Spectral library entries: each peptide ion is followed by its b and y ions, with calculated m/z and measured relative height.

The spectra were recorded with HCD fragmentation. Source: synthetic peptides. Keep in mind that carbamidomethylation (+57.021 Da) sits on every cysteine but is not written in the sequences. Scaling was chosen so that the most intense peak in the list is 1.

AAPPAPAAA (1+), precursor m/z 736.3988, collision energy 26
{240.13, 0.020} = b3+;
{329.18, 0.130} = y4+;
{337.19, 0.020} = b4+;
{408.22, 0.070} = b5+;
{497.27, 0.030} = y6+;
{505.28, 0.030} = b6+;
{576.31, 0.020} = b7+;
{594.32, 1.000} = y7+;
{647.35, 0.040} = b8+

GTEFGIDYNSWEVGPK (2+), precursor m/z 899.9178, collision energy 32
{147.11, 0.040} = y1+;
{159.08, 0.200} = b2+;
{244.17, 0.170} = y2+;
{288.12, 0.280} = b3+;
{301.19, 0.750} = y3+;
{400.26, 0.550} = y4+;
{435.19, 0.050} = b4+;
{492.21, 0.110} = b5+;
{529.30, 0.310} = y5+;
{605.29, 0.030} = b6+;
{715.38, 0.190} = y6+;
{720.32, 0.020} = b7+;
{756.36, 0.020} = y13++;
{802.41, 0.310} = y7+;
{916.45, 0.390} = y8+;
{1079.52, 0.430} = y9+;
{1194.54, 1.000} = y10+;
{1307.63, 0.200} = y11+;
{1364.65, 0.510} = y12+;
{1511.72, 0.090} = y13+

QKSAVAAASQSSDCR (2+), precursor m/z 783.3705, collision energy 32
{175.12, 0.040} = y1+;
{257.16, 0.070} = b2+;
{335.15, 0.450} = y2+;
{344.19, 0.080} = b3+;
{415.23, 0.050} = b4+;
{514.30, 0.050} = b5+;
{537.21, 0.030} = y4+;
{585.34, 0.030} = b6+;
{624.24, 0.090} = y5+;
{656.37, 0.050} = b7+;
{719.34, 0.090} = y14++;
{727.41, 0.020} = b8+;
{752.30, 0.090} = y6+;
{839.33, 0.360} = y7+;
{910.37, 0.430} = y8+;
{981.41, 0.570} = y9+;
{1052.44, 1.000} = y10+;
{1151.51, 0.310} = y11+;
{1222.55, 0.180} = y12+;
{1309.58, 0.590} = y13+

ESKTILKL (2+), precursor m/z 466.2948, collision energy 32
{132.10, 0.420} = y1+;
{217.08, 0.050} = b2+;
{260.20, 1.000} = y2+;
{345.18, 0.120} = b3+;
{358.26, 0.120} = y6++;
{373.28, 0.290} = y3+;
{400.75, 0.710} = b7++;
{401.77, 0.170} = y7++;
{446.22, 0.150} = b4+;
{486.36, 0.110} = y4+;
{559.31, 0.260} = b5+;
{587.41, 0.390} = y5+;
{672.39, 0.200} = b6+;
{715.51, 0.170} = y6+;
{800.49, 0.170} = b7+;
{802.54, 0.130} = y7+

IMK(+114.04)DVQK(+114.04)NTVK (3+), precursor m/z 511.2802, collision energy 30
{147.11, 0.300} = y1+;
{245.13, 0.130} = b2+;
{246.18, 0.130} = y2+;
{301.65, 0.020} = b4++;
{347.23, 0.110} = y3+;
{351.19, 0.020} = b5++;
{352.21, 0.030} = y5++;
{416.24, 0.040} = y6++;
{461.27, 0.290} = y4+;
{465.77, 0.100} = y7++;
{487.27, 0.110} = b3+;
{523.29, 0.030} = y8++;
{536.28, 0.030} = b7++;
{602.30, 0.110} = b4+;
{644.35, 0.910} = y9++;
{693.36, 0.020} = b10++;
{701.37, 0.280} = b5+;
{703.41, 0.500} = y5+;
{709.87, 1.000} = y10++;
{829.42, 0.050} = b6+;
{831.47, 0.210} = y6+;
{930.54, 0.090} = y7+;
{1045.56, 0.200} = y8+;
{1071.56, 0.010} = b7+

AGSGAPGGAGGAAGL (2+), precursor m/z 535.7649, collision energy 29
{129.07, 0.060} = b2+;
{132.10, 0.590} = y1+;
{189.12, 0.930} = y2+;
{216.10, 0.060} = b3+;
{260.16, 0.180} = y3+;
{273.12, 0.150} = b4+;
{331.20, 0.020} = y4+;
{344.16, 0.380} = b5+;
{388.22, 0.020} = y5+;
{441.21, 0.030} = b6+;
{445.24, 0.090} = y6+;
{498.23, 0.030} = b7+;
{516.28, 0.030} = y7+;
{555.25, 0.040} = b8+;
{573.30, 0.030} = y8+;
{626.29, 0.070} = b9+;
{630.32, 0.050} = y9+;
{683.31, 0.050} = b10+;
{727.37, 1.000} = y10+;
{740.33, 0.130} = b11+;
{798.41, 0.020} = y11+;
{811.37, 0.330} = b12+;
{855.43, 0.020} = y12+;
{882.41, 0.210} = b13+;
{939.43, 0.210} = b14+